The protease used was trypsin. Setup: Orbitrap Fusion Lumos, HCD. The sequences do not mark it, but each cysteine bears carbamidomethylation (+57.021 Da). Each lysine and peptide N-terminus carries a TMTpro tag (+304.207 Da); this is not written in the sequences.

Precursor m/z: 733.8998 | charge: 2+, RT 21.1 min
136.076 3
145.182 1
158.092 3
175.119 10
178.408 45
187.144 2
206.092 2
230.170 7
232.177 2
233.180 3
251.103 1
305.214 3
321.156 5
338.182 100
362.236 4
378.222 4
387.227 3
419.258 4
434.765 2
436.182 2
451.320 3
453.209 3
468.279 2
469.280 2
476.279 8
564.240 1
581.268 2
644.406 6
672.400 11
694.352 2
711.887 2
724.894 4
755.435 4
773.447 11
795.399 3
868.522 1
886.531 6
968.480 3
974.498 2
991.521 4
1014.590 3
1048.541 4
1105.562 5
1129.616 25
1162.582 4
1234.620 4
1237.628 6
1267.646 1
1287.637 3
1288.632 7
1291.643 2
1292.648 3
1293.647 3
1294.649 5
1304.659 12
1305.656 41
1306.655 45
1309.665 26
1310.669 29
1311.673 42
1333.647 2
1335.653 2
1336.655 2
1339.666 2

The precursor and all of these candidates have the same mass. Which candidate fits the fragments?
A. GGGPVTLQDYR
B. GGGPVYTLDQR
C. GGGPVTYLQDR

A

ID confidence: very strong
Ions assigned:
ion	m/z
imm(Y)	136.076
y(1)-NH3	158.092
y(1)	175.119
intact tag	305.214
y(2)-NH3	321.156
y(2)	338.182
b(1)	362.236
b(2)	419.258
y(3)-NH3	436.182
y(3)	453.209
b(3)	476.279
y(4)-NH3	564.240
y(4)	581.268
a(5)	644.406
b(5)	672.400
y(5)	694.352
p-H2O++	724.894
b(6)-H2O	755.435
b(6)	773.447
y(6)	795.399
b(7)-H2O	868.522
b(7)	886.531
y(8)-NH3	974.498
y(8)	991.521
b(8)	1014.590
y(9)	1048.541
y(10)	1105.562
b(9)	1129.616